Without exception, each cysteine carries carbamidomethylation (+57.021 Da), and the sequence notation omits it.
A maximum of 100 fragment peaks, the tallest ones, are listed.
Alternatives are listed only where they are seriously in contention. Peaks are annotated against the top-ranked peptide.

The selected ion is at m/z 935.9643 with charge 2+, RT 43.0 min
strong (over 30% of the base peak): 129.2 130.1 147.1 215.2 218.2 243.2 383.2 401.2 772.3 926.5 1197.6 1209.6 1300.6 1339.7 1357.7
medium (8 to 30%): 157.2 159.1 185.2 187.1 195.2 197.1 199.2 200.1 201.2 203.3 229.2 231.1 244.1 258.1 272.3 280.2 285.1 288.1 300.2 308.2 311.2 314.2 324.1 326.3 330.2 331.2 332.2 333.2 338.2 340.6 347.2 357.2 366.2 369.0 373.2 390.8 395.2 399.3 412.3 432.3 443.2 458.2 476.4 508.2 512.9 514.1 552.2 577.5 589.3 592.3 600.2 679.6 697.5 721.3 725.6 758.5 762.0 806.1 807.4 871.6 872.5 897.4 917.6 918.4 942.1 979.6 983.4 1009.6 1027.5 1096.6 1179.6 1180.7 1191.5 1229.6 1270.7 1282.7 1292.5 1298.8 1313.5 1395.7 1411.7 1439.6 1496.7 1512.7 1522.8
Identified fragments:
129.2 → y1-H2O
147.1 → y1
200.1 → y2-H2O
215.2 → a2
218.2 → y2
243.2 → b2
314.2 → y3-NH3
331.2 → y3
373.2 → a4
383.2 → b4-H2O
401.2 → b4
432.3 → y4
508.2 → y9(2+)
871.6 → y17(2+)
897.4 → y8-NH3
926.5 → parent-H2O(2+)
1191.5 → b12-H2O
1209.6 → b12
1282.7 → y12-H2O or a13
1292.5 → b13-H2O
1300.6 → y12
1357.7 → y13
1411.7 → a14
1439.6 → b14
1512.7 → a15
Match: EITGIGPSTTTETETIAK and a sodium ion in place of a proton (+21.982 Da), position not fixed by the fragments
Reliability: fairly high, 90%
Other possibilities: none
Source protein: Vacuolar protein sorting-associated protein 26A (VPS26A, O75436) | Residues: 215-232 | Organism: Homo sapiens

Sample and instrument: The sample was prepared from Homo sapiens. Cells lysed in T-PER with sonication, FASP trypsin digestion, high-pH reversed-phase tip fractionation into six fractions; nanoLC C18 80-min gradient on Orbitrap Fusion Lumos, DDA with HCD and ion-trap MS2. The proteins were cleaved with trypsin. Fragmentation was done with HCD. Expect fragment mass errors of up to 0.5 m/z.